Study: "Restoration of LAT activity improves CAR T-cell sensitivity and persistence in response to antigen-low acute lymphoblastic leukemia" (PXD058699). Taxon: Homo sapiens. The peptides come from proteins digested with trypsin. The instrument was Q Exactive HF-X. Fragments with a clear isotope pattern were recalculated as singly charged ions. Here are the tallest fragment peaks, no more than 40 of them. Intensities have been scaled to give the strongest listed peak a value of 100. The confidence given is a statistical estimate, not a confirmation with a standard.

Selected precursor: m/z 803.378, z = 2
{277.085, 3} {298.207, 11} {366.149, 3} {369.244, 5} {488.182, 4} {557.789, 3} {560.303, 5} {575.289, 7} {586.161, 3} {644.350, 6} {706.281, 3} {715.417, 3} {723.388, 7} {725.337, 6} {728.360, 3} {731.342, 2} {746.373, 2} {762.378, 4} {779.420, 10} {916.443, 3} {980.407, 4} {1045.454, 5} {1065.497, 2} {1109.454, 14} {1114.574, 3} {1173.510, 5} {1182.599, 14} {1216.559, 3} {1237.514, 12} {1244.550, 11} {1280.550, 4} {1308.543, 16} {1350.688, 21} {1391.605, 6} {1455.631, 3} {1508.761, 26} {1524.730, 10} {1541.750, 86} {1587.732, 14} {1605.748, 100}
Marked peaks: y2 = 298.207; y3 = 369.244; b5 = 575.289; b8 = 980.407; b9 = 1109.454; b10 = 1237.514; b11 = 1308.543; b12 = 1455.631; b9-64 = 1045.454; b10-64 = 1173.510; b11-64 = 1244.550; a11 = 1280.550; parent = 1605.748
Rank 1: R(+6)PAEDM(ox)EEEQAFK(+4) - 99%
Share of listed intensity explained: 44%
Backbone bonds with an ion: 6 of 12
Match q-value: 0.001
Taxon: Homo sapiens
Order not shown by the fragments: R1-D5, M6-E8